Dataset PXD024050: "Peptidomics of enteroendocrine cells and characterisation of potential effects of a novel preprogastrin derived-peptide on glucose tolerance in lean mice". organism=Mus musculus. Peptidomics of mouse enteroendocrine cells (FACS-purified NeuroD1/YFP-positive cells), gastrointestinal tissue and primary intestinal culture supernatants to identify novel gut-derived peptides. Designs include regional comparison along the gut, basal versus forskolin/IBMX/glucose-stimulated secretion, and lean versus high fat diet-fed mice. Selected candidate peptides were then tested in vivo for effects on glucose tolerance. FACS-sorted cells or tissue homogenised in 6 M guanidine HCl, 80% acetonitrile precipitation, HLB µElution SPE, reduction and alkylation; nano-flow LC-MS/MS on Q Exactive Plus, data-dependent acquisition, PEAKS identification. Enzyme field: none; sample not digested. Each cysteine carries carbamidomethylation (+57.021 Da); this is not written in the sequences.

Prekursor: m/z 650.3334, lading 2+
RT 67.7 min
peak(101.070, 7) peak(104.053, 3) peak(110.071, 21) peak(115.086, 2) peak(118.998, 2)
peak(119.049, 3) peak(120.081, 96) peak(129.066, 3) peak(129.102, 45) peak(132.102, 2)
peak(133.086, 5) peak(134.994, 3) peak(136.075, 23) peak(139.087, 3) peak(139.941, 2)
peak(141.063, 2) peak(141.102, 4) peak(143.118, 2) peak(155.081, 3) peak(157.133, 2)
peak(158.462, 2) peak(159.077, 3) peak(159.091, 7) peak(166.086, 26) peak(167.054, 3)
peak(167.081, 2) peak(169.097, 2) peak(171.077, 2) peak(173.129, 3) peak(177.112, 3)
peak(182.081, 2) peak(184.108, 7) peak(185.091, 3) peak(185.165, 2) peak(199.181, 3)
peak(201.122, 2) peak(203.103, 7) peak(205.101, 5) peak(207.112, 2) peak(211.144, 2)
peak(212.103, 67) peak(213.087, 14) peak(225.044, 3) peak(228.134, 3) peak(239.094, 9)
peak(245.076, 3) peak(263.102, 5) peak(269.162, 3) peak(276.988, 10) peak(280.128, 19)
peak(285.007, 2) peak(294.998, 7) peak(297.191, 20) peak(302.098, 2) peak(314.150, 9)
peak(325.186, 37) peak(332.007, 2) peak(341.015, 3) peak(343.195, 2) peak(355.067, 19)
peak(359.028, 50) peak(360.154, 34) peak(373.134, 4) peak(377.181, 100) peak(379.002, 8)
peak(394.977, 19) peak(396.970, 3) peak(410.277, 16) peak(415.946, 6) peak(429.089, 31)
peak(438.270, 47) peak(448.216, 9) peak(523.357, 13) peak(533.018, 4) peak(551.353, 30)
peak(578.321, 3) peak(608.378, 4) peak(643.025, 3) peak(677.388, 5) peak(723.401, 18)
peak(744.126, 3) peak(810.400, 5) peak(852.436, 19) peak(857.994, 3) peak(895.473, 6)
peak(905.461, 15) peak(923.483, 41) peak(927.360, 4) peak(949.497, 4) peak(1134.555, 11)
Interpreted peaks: y1 +F 166.086, y2 +N 280.128, y3 +P 377.181, y4 +A 448.216, b2 +PG 155.081, b3 +G 212.103, b4 +L 325.186, b5 +L 438.270, b6 +L 551.353, b7 +G 608.378, b8 +D 723.401, b9 +E 852.436, b10 +A 923.483, y2-NH3 263.102, y3-NH3 360.154, b10-H2O 905.461, a3 184.108, a4 297.191, a5 410.277, a6 523.357, AP-CO internal 141.102, AP internal 169.097, GGL internal 228.134, DE internal 245.076, GDE internal 302.098, GDEA internal 373.134, imm. F 120.081
Candidate sequences:
1) PGGLLLGDEAPNF, 99%
Mods: none; Molecular formula: C59H90N14O19; Monoisotopic mass: 1298.6507 Da; Explained intensity: 60%; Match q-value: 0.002; Protein's organism: Mus musculus; Order not fixed by the main ion series: P1-G2